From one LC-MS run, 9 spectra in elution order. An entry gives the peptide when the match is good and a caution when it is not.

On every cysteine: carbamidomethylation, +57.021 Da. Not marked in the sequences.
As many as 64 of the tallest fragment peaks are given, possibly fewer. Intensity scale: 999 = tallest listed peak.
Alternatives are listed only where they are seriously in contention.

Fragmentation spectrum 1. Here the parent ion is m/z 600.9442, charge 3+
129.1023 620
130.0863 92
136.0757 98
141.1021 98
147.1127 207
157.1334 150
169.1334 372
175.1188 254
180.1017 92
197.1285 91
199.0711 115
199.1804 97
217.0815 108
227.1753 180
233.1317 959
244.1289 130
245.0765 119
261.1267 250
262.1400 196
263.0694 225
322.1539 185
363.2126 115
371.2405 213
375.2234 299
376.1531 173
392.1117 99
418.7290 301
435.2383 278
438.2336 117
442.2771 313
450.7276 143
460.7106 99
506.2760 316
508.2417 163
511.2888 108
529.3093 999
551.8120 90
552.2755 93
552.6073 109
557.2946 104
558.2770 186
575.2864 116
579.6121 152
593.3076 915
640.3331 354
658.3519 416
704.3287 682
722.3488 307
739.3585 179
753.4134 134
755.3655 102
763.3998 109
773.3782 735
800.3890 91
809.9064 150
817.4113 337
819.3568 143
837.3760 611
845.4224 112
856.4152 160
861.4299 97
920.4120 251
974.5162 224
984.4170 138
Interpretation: M[+15.9949]IDKAEIMDESAIM[+31.9898]R (0.20); M[+15.9949]IDKAEIM[+31.9898]DESAIMR (0.15)
Positional isomers that this scan does not fully resolve.
Observed mass: 1799.811 Da
Labelled peaks (first sequence):
y1 +R	175.1188
y8	984.4170
b2 +M[+15.9949]I	261.1267
b3 +D	376.1531
b5 +KA	575.2864
b6 +E	704.3287
b7 +I	817.4113
b2-CH4SO	197.1285
b5-CH4SO	511.2888
b6-CH4SO	640.3331
b7-CH4SO	753.4134
b7-NH3	800.3890
a2	233.1317
precursor-CH4SO^3+	579.6121

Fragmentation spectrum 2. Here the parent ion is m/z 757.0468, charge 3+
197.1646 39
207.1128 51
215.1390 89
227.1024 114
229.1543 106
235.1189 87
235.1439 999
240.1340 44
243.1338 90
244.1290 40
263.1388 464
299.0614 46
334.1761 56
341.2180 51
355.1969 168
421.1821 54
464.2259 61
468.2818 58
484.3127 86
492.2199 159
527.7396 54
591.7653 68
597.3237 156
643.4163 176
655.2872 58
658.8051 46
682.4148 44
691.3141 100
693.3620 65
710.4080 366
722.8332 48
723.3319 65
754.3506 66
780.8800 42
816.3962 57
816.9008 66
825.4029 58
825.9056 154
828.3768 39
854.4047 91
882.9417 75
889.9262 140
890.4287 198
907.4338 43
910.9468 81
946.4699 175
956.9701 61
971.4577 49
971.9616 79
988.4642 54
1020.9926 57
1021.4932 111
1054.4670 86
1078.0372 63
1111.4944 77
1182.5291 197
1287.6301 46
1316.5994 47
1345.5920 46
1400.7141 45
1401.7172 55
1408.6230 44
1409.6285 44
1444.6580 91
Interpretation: VYAGPEHPHQAQ[+0.9840]QPEKIELP (0.40); VYAGPEHPHQ[+0.9840]AQQPEKIELP (0.35)
Positional isomers that this scan does not fully resolve.
Observed mass: 2268.119 Da
Labelled peaks (first sequence):
y2 +LP	229.1543
b2 +VY	263.1388
b3 +A	334.1761
b7	754.3506
b9 +PH	988.4642
b12 +QAQ[+0.9840]	1316.5994
b12^2+	658.8051
b13 +Q	1444.6580
b13^2+	722.8332
b18^2+	1020.9926
y6-H2O	710.4080
y12-H2O	1400.7141
a2	235.1439
int. PEK	355.1969
int. GPEH	421.1821
int. PEKI	468.2818
int. KIEL	484.3127
int. PEKIE	597.3237
int. PHQAQ[+0.9840]Q	691.3141
b13^2+ M+1	723.3319
b18^2+ M+1	1021.4932
y12-H2O M+1	1401.7172

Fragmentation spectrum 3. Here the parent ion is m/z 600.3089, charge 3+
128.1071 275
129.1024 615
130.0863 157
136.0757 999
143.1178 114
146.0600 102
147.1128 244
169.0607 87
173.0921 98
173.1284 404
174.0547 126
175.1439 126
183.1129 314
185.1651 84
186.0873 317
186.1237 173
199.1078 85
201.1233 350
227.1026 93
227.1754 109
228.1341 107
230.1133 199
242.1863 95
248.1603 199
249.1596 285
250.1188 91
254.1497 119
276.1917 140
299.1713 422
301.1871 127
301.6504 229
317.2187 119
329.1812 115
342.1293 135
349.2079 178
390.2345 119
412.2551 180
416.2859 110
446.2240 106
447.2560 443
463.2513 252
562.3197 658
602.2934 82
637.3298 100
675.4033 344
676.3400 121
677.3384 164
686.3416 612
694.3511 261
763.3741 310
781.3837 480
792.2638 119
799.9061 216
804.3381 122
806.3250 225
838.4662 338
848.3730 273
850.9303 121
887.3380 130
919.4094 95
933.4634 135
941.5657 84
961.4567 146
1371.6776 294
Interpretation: VTAGVPEDGIYIVNTTK with a sodium ion in place of a proton (+21.982 Da); the site is not settled (0.90)
Species: Tepidanaerobacter acetatoxydans
Observed mass: 1797.905 Da
Labelled peaks:
y1 +K	147.1128
y2 +T	248.1603
y3 +T	349.2079
y4 +N	463.2513
y5 +V	562.3197
y6 +I	675.4033
y7 +Y	838.4662
y12	1371.6776
y12^2+	686.3416
y15^2+ +AGV	799.9061
b2 +VT	201.1233
b4 +AG	329.1812
b9	848.3730
b10 +I	961.4567
y1-H2O	129.1024
y1-NH3	130.0863
y4-NH3	446.2240
y12-H2O^2+	677.3384
b2-H2O	183.1129
b3-H2O	254.1497
a2	173.1284
a4	301.1871
a10	933.4634
int. TA	173.0921
int. PE-CO	199.1078
int. PE	227.1026
int. AGV	228.1341
int. TAG	230.1133
immonium Y	136.0757

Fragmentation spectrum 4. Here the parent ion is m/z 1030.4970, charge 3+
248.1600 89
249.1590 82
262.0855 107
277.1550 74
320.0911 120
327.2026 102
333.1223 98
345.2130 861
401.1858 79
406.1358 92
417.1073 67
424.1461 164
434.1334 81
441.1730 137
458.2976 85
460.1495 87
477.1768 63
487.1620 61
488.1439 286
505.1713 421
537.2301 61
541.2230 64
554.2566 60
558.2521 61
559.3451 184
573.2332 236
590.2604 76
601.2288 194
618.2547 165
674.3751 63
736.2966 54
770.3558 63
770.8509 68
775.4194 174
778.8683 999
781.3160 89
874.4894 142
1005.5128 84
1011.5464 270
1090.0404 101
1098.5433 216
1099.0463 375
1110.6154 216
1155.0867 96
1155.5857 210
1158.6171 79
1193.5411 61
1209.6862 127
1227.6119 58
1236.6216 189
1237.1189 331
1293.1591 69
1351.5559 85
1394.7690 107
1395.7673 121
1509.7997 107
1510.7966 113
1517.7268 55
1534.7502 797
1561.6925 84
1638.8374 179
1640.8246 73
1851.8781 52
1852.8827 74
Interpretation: GDM[+15.9949]NAIYIGEGSNIQ[+0.9840]DNAVVHVTDTLPTK (0.80); GDM[+15.9949]NAIYIGEGSNIQDN[+0.9840]AVVHVTDTLPTK (0.15)
Positional isomers that this scan does not fully resolve.
Species: Coprothermobacter proteolyticus
Observed mass: 3088.469 Da
Labelled peaks (first sequence):
y2 +TK	248.1600
y3 +P	345.2130
y4 +L	458.2976
y5 +T	559.3451
y6 +D	674.3751
y7 +T	775.4194
y8 +V	874.4894
y9 +H	1011.5464
y10 +V	1110.6154
y11 +V	1209.6862
y13 +NA	1394.7690
y14 +D	1509.7997
y15 +Q[+0.9840]	1638.8374
y19^2+	1005.5128
y21^2+ +GE	1098.5433
y22^2+ +I	1155.0867
y23^2+ +Y	1236.6216
y24^2+ +I	1293.1591
b3 +GDM[+15.9949]	320.0911
b4 +N	434.1334
b5 +A	505.1713
b6 +I	618.2547
b7 +Y	781.3160
y3-H2O	327.2026
y23-H2O^2+	1227.6119
b4-NH3	417.1073
b5-CH4SO	441.1730
b5-H2O	487.1620
b5-NH3	488.1439
b6-CH4SO	554.2566
b6-NH3	601.2288
a5	477.1768
a6	590.2604
int. IY-CO	249.1590
int. M[+15.9949]N	262.0855
int. IY	277.1550
int. M[+15.9949]NA	333.1223
y21^2+ M+1	1099.0463
y22^2+ M+1	1155.5857
y23^2+ M+1	1237.1189
y13 M+1	1395.7673
y14 M+1	1510.7966

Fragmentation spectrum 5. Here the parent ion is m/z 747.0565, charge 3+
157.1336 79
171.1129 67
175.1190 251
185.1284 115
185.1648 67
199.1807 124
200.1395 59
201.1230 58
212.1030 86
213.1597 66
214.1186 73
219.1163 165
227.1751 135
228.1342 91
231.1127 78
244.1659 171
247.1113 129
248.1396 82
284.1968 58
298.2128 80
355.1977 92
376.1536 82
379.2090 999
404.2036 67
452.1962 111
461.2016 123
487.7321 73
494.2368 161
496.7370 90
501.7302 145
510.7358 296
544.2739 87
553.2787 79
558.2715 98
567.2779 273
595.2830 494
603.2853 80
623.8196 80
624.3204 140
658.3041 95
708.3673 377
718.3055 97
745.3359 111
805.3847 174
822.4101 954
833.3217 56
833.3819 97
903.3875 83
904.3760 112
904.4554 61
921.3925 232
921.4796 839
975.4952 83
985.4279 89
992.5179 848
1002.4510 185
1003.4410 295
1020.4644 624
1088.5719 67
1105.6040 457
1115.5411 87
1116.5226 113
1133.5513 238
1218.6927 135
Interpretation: QFSKEDDAVILAVNLTDGFR at M+1 (0.99)
Cleavages seen: 11 of 19
Species: Acetivibrio thermocellus
Observed mass: 2238.148 Da (M+1 peak)
Order taken from the database: Q1-A8, G18-F19
Labelled peaks:
y1 +R	175.1190
y3 +GF	379.2090
y4 +D	494.2368
y5 +T	595.2830
y6 +L	708.3673
y7 +N	822.4101
y8 +V	921.4796
y9 +A	992.5179
y10 +L	1105.6040
y11 +I	1218.6927
b8	921.3925
b8^2+	461.2016
b9 +V	1020.4644
b9^2+	510.7358
b10 +I	1133.5513
b10^2+	567.2779
b11^2+ +L	623.8196
y7-NH3	805.3847
y8-NH3	904.4554
y9-NH3	975.4952
y10-NH3	1088.5719
b6-NH3	718.3055
b8-H2O	903.3875
b8-NH3	904.3760
b8-H2O^2+	452.1962
b9-H2O	1002.4510
b9-NH3	1003.4410
b9-H2O^2+	501.7302
b10-H2O	1115.5411
b10-NH3	1116.5226
b10-H2O^2+	558.2715
a2	248.1396
int. LA-CO	157.1336
int. AV	171.1129
int. LA	185.1284
int. VI-CO	185.1648
int. IL-CO	199.1807
int. NL-CO	200.1395
int. VI	213.1597
int. VN	214.1186
int. IL	227.1751
int. NL	228.1342
int. AVI	284.1968
int. ILA	298.2128
b11^2+ M+1	624.3204

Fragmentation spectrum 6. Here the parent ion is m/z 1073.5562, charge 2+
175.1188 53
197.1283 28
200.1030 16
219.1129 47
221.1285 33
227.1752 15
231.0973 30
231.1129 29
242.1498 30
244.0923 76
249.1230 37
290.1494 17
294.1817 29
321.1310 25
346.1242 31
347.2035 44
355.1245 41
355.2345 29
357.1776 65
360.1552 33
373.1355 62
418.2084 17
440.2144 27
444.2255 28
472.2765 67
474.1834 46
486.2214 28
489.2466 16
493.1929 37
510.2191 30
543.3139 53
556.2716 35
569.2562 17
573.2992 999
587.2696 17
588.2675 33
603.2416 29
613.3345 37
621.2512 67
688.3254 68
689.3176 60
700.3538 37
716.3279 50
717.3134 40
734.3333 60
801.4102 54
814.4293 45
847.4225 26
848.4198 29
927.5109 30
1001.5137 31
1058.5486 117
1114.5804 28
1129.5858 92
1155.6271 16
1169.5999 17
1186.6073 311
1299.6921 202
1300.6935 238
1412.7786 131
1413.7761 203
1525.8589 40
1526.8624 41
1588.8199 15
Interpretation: unassigned
Observed mass: 2145.098 Da

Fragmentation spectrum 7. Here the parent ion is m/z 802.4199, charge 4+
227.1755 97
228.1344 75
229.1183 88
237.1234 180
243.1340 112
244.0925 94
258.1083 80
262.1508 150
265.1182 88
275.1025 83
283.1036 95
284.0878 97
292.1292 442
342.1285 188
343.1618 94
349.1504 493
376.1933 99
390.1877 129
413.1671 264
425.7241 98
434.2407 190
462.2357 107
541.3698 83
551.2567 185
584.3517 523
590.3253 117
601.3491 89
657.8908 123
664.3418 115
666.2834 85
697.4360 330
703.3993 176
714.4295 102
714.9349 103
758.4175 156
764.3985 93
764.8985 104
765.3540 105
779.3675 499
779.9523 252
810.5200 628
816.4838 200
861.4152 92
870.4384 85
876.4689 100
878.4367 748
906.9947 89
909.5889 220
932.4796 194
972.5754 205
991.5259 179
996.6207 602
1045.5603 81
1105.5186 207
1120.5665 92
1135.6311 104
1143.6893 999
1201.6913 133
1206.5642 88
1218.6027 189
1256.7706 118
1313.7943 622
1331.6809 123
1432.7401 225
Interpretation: ILQ[+0.9840]DTDRDFILTPDEAVQYGVIDQVITK (0.80)
Observed mass: 3205.650 Da
Labelled peaks:
y6	703.3993
y7 +I	816.4838
y9 +GV	972.5754
y10 +Y	1135.6311
b2 +IL	227.1755
b9	1105.5186
b10 +I	1218.6027
b11 +L	1331.6809
b12 +T	1432.7401

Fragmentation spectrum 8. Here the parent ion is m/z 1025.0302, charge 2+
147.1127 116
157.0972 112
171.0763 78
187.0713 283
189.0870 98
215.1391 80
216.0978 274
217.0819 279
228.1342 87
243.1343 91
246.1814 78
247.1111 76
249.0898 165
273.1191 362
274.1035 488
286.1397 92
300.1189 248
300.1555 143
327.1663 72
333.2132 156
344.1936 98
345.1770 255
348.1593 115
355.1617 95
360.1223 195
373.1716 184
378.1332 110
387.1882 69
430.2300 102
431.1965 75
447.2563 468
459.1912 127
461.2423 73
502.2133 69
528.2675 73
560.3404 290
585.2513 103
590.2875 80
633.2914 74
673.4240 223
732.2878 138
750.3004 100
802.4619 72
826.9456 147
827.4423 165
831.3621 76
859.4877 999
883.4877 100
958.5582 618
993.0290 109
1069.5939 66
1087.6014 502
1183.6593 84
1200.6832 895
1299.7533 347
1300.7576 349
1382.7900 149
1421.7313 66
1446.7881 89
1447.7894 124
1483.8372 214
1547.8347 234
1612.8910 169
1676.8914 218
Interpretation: SQ[+0.9840]GVETM[+15.9949]VLEVGELLNSVK (0.95)
Error: +5.4 ppm
Cleavages seen: 17 of 18
Species: Acetivibrio thermocellus
Observed mass: 2048.046 Da
Order taken from the database: S1-Q2
Labelled peaks:
y1 +K	147.1127
y2 +V	246.1814
y3 +S	333.2132
y4 +N	447.2563
y5 +L	560.3404
y6 +L	673.4240
y7 +E	802.4619
y8 +G	859.4877
y9 +V	958.5582
y10 +E	1087.6014
y11 +L	1200.6832
y12 +V	1299.7533
y13 +M[+15.9949]	1446.7881
y14 +T	1547.8347
y15 +E	1676.8914
b2 +SQ[+0.9840]	217.0819
b3 +G	274.1035
b4 +V	373.1716
b5 +E	502.2133
b7 +TM[+15.9949]	750.3004
y4-NH3	430.2300
y10-H2O	1069.5939
y11-NH3	1183.6593
y13-CH4SO	1382.7900
y14-CH4SO	1483.8372
b4-H2O	355.1617
b6-H2O	585.2513
b7-H2O	732.2878
b8-H2O	831.3621
a2	189.0870
a4	345.1770
precursor-CH4SO^2+	993.0290
int. GV	157.0972
int. Q[+0.9840]G	187.0713
int. LE-CO	215.1391
int. LN	228.1342
int. LE	243.1343
int. M[+15.9949]V	247.1111
int. TM[+15.9949]	249.0898
int. Q[+0.9840]GV	286.1397
int. GEL	300.1555
int. TM[+15.9949]V	348.1593
int. ETM[+15.9949]-H2O	360.1223
int. ETM[+15.9949]	378.1332
int. GVET	387.1882
int. TM[+15.9949]VL	461.2423
y12 M+1	1300.7576
y13 M+1	1447.7894

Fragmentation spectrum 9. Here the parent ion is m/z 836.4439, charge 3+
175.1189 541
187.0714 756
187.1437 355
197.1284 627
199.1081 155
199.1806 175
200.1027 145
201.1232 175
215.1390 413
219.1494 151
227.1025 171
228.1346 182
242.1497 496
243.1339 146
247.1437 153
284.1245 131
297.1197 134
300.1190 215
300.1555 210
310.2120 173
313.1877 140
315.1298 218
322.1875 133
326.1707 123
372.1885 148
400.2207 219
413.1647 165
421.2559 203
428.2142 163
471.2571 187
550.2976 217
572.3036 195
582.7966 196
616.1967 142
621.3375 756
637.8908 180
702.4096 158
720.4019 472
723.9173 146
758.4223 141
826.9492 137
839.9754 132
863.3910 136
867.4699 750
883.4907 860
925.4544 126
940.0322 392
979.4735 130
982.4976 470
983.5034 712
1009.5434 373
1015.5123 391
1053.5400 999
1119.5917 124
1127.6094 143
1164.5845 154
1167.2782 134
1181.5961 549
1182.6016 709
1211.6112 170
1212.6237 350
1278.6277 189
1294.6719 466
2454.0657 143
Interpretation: VSGGGITVTGGEPVLQADFVAEVFR at M+2 (0.99)
Cleavages seen: 14 of 24
Species: Acetivibrio thermocellus
Observed mass: 2506.310 Da (M+2 peak)
Order taken from the database: V1-I6, V8-E12, P13-V14
Labelled peaks:
y1 +R	175.1189
y2 +F	322.1875
y3 +V	421.2559
y4 +E	550.2976
y5 +A	621.3375
y6 +V	720.4019
y7 +F	867.4699
y8 +D	982.4976
y9 +A	1053.5400
y10 +Q	1181.5961
y11 +L	1294.6719
b6	471.2571
b7 +T	572.3036
b12	1015.5123
b14 +PV	1211.6112
int. GGI	228.1346
int. GEP	284.1245
int. VAE	300.1555
int. PVL	310.2120
int. LQA	313.1877
int. QAD	315.1298
int. EPV	326.1707
int. LQAD	428.2142
y8 M+1	983.5034
y10 M+1	1182.6016
b14 M+1	1212.6237

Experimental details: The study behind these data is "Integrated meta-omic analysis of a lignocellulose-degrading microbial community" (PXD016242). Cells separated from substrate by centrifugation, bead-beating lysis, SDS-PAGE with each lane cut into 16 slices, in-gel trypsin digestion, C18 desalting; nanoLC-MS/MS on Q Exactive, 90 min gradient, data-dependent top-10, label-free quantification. Proteins were cut into peptides with trypsin. Tandem mass spectra were obtained on Q Exactive by means of HCD fragmentation.